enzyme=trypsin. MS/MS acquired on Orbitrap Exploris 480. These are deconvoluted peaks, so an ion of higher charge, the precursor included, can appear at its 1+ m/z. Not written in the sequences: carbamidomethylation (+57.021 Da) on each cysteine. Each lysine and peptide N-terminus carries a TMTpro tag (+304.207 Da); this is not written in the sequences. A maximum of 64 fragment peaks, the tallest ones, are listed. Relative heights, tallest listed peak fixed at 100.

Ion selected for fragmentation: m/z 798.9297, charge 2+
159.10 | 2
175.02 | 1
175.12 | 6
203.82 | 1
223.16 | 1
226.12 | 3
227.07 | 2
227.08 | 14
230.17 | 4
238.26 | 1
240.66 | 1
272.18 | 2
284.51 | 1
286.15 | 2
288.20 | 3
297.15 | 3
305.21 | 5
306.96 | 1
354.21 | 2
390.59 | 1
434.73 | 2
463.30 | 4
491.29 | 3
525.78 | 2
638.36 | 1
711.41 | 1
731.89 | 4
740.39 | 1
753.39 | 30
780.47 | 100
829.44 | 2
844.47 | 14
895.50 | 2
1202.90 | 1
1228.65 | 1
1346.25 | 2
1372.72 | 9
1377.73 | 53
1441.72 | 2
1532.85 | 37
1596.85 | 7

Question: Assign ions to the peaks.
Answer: 175.12 y1; 288.20 y2; 305.21 tag ion; 463.30 a1; 491.29 b1; 638.36 b2; 753.39 b3; 780.47 y7-CH4SO; 844.47 y7; 895.50 y8-CH4SO; 1596.85 precursor

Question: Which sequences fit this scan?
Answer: WFDPQAIM[+15.9949]LR, confident

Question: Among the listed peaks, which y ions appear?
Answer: y1, y2 and y7.

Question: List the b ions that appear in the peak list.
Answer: b1, b2 and b3.

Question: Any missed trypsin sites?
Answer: No missed cleavages.